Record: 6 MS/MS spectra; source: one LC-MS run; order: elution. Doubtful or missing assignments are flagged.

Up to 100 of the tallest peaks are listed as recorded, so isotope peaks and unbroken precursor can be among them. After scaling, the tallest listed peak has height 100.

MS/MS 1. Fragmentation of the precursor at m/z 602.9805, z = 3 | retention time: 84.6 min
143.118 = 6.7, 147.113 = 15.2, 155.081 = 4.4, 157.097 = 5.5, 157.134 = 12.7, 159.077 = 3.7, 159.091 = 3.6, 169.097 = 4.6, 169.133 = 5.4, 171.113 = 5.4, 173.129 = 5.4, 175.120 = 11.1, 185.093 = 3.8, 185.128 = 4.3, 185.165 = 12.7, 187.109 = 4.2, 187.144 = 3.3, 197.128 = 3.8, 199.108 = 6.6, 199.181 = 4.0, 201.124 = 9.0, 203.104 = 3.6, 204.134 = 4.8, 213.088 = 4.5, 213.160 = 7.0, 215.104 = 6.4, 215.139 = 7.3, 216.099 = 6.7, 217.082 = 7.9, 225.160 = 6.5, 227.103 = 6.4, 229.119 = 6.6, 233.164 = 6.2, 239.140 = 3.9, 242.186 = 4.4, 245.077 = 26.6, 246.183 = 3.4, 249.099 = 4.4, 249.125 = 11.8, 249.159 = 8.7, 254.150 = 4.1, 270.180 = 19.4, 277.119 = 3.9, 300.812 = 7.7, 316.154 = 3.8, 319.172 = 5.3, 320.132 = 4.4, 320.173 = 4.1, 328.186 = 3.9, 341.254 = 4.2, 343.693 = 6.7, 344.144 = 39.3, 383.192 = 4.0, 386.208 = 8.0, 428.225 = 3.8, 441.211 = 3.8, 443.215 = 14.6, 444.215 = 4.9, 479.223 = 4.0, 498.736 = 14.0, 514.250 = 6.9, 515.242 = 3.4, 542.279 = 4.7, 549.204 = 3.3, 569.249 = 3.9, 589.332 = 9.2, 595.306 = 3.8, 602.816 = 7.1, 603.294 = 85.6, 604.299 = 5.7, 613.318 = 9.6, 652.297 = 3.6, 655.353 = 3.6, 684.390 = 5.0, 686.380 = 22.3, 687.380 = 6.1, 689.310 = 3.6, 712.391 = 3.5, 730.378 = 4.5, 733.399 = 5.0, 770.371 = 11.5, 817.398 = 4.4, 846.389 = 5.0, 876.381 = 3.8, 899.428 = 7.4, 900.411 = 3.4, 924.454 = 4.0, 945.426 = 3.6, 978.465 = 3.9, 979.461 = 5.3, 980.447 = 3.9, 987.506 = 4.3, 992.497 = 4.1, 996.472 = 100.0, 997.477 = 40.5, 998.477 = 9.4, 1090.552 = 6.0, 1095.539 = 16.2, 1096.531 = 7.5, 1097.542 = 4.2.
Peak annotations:
147.113: y1
428.225: y3
655.353: y5
770.371: y6
899.428: y7
996.472: y8
498.736: y8^2+
1095.539: y9
157.097: b2
270.180: b3
613.318: b6
712.391: b7
319.172: y5-H2O^2+
441.211: y7-H2O^2+
978.465: y8-H2O
979.461: y8-NH3
817.398: y14-NH3^2+
595.306: b6-H2O
242.186: a3
684.390: a7
328.186: internal-LVD
344.144: internal-VDE
443.215: internal-VDEV
444.215: internal-VDEV isotope
997.477: y8 isotope
998.477: y8 2nd isotope
Proposed peptide: VGLVDEVVPEDQVH[Carbamidomethyl]SK (uncertain); VGLVDEVVPEDQVHSK[Carbamidomethyl] (outside chance)
The doubt is over which residue is modified.

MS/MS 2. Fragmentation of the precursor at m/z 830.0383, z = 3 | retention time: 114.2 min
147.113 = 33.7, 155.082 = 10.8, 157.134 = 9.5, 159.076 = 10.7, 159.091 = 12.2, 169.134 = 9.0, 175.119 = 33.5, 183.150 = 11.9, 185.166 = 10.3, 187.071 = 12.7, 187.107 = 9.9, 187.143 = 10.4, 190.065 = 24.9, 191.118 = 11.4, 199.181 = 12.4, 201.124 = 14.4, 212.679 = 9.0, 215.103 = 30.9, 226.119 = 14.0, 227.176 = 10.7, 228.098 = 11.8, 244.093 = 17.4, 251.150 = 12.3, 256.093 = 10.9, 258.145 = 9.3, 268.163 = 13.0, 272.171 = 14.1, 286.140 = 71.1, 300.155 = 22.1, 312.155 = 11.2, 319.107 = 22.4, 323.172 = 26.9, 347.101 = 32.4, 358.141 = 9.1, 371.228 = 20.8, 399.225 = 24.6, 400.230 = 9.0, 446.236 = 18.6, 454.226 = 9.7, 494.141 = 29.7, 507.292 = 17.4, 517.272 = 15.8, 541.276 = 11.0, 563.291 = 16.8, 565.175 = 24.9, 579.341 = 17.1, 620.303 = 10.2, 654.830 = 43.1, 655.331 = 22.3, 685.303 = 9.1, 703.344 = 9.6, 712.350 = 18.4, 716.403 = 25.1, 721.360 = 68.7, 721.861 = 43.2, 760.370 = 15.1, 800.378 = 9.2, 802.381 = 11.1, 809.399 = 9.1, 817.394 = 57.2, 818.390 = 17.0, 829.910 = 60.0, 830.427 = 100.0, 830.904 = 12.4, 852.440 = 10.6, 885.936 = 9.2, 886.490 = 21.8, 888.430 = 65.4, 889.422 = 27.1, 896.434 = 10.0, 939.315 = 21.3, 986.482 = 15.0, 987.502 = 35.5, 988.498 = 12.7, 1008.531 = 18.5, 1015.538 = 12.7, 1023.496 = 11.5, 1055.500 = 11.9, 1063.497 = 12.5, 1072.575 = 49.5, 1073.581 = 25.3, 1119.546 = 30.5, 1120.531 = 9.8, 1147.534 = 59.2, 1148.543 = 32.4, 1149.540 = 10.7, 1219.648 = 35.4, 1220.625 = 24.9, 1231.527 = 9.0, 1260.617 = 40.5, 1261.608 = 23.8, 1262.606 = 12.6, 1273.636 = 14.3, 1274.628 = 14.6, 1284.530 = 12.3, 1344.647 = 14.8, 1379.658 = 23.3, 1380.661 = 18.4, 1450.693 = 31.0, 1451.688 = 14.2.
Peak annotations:
147.113: y1
579.341: y5
716.403: y6
1015.538: y9
1072.575: y10
1219.648: y11
1379.658: y12
1450.693: y13
347.101: b2
494.141: b3
565.175: b4
939.315: b8
190.065: a1
319.107: a2
244.093: internal-GEG
286.140: internal-GEV
300.155: internal-EVA
1073.581: y10 isotope
1380.661: y12 isotope
1451.688: y13 isotope
Proposed peptide: [Carbamidomethyl]-C[Carbamidomethyl]EM[Oxidation]ASTGEVAC[Carbamidomethyl]FGEGIHTAFLK (favoured)

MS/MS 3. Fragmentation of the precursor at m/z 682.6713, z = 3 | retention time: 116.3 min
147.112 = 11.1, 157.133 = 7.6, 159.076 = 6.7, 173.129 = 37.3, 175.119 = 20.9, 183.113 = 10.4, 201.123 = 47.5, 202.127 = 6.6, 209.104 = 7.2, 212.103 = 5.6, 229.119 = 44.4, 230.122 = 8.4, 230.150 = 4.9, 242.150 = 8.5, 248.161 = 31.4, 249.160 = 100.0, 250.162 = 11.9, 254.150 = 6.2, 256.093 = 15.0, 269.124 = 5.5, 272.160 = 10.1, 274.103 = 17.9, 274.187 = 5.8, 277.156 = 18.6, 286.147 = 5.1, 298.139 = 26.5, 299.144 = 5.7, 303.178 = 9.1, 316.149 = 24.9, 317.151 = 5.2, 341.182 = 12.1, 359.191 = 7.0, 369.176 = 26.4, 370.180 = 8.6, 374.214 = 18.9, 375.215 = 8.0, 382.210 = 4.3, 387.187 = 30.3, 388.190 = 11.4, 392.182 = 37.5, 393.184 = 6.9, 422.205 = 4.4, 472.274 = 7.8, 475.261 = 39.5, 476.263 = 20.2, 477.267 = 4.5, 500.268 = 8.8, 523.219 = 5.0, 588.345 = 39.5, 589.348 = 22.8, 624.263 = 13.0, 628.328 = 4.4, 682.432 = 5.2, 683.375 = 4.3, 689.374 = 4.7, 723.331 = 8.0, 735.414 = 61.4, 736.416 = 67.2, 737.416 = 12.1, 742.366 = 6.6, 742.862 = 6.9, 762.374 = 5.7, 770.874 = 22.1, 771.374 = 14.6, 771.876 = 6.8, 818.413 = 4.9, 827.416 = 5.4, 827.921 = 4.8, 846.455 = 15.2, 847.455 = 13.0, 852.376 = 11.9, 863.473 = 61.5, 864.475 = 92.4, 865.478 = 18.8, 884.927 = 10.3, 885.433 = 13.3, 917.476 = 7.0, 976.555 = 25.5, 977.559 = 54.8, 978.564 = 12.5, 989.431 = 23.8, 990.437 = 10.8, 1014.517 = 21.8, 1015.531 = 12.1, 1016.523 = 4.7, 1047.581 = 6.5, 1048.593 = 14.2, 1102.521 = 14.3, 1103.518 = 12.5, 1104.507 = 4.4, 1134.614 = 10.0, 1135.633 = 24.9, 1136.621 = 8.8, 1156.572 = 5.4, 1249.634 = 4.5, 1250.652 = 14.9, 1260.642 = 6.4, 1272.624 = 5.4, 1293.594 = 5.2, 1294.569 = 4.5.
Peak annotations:
147.112: y1
248.161: y2
523.219: y4
624.263: y5
723.331: y6
852.376: y7
989.431: y8
1102.521: y9
1272.624: y11
742.366: y13^2+
770.874: y14^2+
827.416: y15^2+
884.927: y16^2+
277.156: b2
392.182: b3
230.150: y2-H2O
818.413: y15-H2O^2+
249.160: a2
269.124: internal-GPN
382.210: internal-IGPN
250.162: a2 isotope
393.184: b3 isotope
742.862: y13^2+ isotope
771.374: y14^2+ isotope
771.876: y14^2+ 2nd isotope
827.921: y15^2+ isotope
885.433: y16^2+ isotope
990.437: y8 isotope
1103.518: y9 isotope
Proposed peptide: YIDIGPNGLLHEVTC[Carbamidomethyl]DTK isolated at M+1 (secure)

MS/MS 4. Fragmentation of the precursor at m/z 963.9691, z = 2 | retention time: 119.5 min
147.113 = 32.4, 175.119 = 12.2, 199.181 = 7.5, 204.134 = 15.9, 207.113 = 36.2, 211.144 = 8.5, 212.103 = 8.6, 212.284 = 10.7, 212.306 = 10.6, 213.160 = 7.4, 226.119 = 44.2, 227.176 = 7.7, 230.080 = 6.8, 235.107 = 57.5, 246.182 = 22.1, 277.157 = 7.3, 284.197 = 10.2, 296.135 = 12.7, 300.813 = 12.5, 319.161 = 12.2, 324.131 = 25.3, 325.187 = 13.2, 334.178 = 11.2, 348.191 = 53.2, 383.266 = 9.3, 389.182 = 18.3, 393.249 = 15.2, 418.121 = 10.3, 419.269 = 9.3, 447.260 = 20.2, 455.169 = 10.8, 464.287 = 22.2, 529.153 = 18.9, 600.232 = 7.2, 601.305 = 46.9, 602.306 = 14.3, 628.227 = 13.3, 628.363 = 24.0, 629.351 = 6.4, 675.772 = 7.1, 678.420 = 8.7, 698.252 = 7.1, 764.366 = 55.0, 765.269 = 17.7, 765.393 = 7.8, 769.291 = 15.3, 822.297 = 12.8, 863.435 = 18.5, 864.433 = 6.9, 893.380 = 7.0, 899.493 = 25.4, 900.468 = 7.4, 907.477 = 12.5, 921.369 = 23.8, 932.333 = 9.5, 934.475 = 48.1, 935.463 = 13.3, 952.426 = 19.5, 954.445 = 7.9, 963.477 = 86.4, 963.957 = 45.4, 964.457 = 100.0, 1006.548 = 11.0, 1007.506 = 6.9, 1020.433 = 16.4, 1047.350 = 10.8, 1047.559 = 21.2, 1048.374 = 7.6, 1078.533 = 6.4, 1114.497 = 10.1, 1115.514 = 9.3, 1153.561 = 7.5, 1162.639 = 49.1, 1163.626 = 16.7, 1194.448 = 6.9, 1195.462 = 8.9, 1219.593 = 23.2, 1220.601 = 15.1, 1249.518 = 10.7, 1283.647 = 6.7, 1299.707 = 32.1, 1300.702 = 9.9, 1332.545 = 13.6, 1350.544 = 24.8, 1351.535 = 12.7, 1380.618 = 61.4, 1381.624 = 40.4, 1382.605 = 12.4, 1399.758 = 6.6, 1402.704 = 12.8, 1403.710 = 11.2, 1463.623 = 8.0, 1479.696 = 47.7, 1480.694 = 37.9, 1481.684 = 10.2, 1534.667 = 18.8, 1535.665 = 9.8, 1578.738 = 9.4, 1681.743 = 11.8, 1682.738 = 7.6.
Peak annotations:
147.113: y1
246.182: y2
393.249: y3
464.287: y4
678.420: y6
907.477: y8
1006.548: y9
1162.639: y11
1299.707: y12
418.121: b3
529.153: b4
628.227: b5
765.269: b6
822.297: b7
921.369: b8
1020.433: b9
1249.518: b11
1350.544: b12
675.772: b12^2+
1463.623: b13
1534.667: b14
1681.743: b15
447.260: y4-NH3
1332.545: b12-H2O
963.957: parent^2+
601.305: internal-PQ[Ammonia-loss]VHGV
602.306: internal-PQ[Ammonia-loss]VHGV isotope
964.457: parent^2+ isotope
1300.702: y12 isotope
1535.665: b14 isotope
1682.738: b15 isotope
Proposed peptide: C[Carbamidomethyl]C[Carbamidomethyl]PQ[Ammonia-loss]VHGVVNDTIAFVK (probable)
Precursor mass error: +5.6 ppm

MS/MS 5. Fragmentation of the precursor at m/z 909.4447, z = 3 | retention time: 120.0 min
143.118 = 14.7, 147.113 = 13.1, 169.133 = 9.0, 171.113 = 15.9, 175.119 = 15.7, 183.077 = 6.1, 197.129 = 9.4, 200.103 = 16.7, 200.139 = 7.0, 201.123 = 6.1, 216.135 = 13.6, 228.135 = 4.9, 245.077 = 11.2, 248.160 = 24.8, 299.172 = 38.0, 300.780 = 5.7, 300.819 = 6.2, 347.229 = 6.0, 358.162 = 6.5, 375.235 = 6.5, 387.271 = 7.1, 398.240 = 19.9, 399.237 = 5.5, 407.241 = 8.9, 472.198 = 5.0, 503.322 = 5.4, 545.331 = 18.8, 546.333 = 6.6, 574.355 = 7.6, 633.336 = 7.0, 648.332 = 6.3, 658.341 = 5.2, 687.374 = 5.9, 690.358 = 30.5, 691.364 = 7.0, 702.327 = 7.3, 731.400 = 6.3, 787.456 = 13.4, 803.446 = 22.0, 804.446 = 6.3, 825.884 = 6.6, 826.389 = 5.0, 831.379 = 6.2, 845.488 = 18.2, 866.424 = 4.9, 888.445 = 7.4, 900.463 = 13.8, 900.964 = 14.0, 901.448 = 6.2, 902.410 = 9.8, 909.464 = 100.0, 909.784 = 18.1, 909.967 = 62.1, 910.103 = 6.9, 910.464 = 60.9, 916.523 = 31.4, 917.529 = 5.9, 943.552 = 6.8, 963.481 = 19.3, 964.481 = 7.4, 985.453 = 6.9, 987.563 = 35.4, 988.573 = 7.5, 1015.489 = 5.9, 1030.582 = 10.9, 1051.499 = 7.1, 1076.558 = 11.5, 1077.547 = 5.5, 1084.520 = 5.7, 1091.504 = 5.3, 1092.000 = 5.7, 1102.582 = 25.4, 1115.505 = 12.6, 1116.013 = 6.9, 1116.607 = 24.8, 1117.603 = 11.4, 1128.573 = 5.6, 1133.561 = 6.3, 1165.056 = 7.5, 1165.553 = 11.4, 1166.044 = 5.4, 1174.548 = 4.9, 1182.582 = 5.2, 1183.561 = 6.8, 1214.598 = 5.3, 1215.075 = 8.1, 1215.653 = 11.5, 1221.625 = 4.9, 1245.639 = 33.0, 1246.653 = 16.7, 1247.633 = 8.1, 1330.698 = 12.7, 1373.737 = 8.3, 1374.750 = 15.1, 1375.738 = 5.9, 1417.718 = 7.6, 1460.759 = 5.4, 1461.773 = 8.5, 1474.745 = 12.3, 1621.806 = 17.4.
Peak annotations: no ion series assigned
Proposed peptide: no confident match

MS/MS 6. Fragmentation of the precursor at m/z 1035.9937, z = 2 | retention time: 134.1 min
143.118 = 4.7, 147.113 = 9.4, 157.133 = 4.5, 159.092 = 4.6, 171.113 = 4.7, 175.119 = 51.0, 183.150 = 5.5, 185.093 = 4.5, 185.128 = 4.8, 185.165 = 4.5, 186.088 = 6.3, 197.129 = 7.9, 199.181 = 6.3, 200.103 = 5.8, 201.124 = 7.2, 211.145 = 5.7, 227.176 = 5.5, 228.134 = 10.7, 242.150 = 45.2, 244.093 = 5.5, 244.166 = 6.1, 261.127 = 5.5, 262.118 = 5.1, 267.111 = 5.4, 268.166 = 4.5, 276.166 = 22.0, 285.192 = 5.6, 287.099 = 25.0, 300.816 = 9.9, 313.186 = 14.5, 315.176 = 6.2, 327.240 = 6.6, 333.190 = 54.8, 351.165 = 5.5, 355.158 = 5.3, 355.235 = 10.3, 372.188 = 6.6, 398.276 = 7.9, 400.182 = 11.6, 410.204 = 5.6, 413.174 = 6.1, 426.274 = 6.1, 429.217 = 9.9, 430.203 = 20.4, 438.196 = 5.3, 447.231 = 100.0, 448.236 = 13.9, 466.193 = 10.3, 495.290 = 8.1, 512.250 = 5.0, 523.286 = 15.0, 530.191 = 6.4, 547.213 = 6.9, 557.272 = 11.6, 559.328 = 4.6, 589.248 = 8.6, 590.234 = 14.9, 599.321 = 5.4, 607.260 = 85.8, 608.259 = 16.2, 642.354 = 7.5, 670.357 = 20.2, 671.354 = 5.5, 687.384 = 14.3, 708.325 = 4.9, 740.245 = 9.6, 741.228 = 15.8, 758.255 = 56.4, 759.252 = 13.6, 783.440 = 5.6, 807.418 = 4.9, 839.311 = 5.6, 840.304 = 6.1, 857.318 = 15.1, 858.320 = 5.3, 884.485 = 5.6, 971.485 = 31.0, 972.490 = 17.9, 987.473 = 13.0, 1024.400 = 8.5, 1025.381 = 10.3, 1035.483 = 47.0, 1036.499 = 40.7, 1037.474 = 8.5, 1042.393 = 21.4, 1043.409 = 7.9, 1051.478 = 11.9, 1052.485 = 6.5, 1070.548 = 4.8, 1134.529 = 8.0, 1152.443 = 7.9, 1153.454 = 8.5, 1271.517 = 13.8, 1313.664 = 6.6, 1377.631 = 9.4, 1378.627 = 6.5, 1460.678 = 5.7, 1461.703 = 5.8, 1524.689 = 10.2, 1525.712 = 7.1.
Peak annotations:
175.119: y1
276.166: y2
333.190: y3
447.231: y4
607.260: y5
758.255: y6
857.318: y7
1042.393: y9
1271.517: y11
242.150: b3
355.235: b4
426.274: b5
687.384: b7
315.176: y3-H2O
429.217: y4-H2O
430.203: y4-NH3
589.248: y5-H2O
590.234: y5-NH3
740.245: y6-H2O
741.228: y6-NH3
839.311: y7-H2O
840.304: y7-NH3
1024.400: y9-H2O
1025.381: y9-NH3
1152.443: y10-H2O
1153.454: y10-NH3
523.286: b6-NH3
670.357: b7-NH3
783.440: b8-NH3
884.485: b9-NH3
327.240: a4
398.276: a5
157.133: internal-AL-CO
185.128: internal-AL
186.088: internal-AN
199.181: internal-LL-CO
227.176: internal-LL
228.134: internal-QV
262.118: internal-NF
448.236: y4 isotope
608.259: y5 isotope
671.354: b7-NH3 isotope
759.252: y6 isotope
858.320: y7 isotope
Proposed peptide: GALLANFLTQGQVC[Trioxidation]C[Carbamidomethyl]NGTR (probable)
Precursor mass error: +5.1 ppm

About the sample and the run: organism=Rattus norvegicus. Recorded for this sample: strain: Sprague-Dawley; material: liver; treatment: none (standard diet alone); dose: 0 mg/kg body weight; medium: standard diet; time: 12 weeks. The peptides come from proteins digested with trypsin. How were the spectra acquired? On Q Exactive, using HCD.